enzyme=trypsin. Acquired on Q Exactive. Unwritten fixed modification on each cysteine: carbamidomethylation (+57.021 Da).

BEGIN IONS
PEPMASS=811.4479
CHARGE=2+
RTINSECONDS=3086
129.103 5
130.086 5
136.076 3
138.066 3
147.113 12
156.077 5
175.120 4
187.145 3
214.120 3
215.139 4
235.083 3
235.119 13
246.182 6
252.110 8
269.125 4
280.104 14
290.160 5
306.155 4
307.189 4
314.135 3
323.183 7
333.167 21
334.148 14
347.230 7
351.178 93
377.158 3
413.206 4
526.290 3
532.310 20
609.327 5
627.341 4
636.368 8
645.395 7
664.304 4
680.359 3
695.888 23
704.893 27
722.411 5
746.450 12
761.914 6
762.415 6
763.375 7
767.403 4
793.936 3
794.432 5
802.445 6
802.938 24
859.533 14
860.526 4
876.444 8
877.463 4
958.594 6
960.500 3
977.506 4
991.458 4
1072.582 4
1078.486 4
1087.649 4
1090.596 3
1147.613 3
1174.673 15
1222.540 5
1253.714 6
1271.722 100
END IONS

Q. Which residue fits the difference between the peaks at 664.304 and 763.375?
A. Spacing 99.071 -> valine (V), residue mass 99.068.

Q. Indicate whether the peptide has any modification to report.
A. No.

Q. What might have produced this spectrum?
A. VNHPSEVLTIGQTVK
Posterior probability: 0.99

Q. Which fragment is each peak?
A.
m/z 129.103: y_1-H2O
m/z 130.086: y_1-NH3
m/z 147.113: y_1
m/z 187.145: int LT-CO
m/z 214.120: b_2
m/z 215.139: int LT
m/z 235.119: int HP
m/z 246.182: y_2
m/z 252.110: int NH
m/z 314.135: int PSE
m/z 323.183: a_3
m/z 333.167: b_3-H2O
m/z 334.148: b_3-NH3
m/z 347.230: y_3
m/z 351.178: b_3
m/z 413.206: int PSEV
m/z 526.290: int PSEVL
m/z 532.310: y_5
m/z 627.341: int PSEVLT
m/z 636.368: y_12++
m/z 645.395: y_6
m/z 664.304: b_6
m/z 680.359: b_13-NH3++
m/z 695.888: y_13-H2O++
m/z 704.893: y_13++
m/z 746.450: y_7
m/z 761.914: y_14++
m/z 762.415: y_14++ iso1
m/z 763.375: b_7
m/z 802.445: precursor-H2O++
m/z 802.938: precursor-NH3++
m/z 859.533: y_8
m/z 958.594: y_9
m/z 977.506: b_9
m/z 1072.582: b_10-H2O
m/z 1087.649: y_10
m/z 1090.596: b_10
m/z 1147.613: b_11
m/z 1174.673: y_11
m/z 1253.714: y_12-H2O
m/z 1271.722: y_12

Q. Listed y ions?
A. y1, y2, y3, y5, y6, y7, y8, y9, y10, y11, y12, y13 and y14.

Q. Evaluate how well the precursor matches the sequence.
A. We calculate m/z 811.4490, so the error is -1.4 ppm.

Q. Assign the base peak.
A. You are looking at y_12 at m/z 1271.722, which corresponds to the last 12 residues (PSEVLTIGQTVK), charge 1+.

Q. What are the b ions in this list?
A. b2, b3, b6, b7, b9, b10 and b11.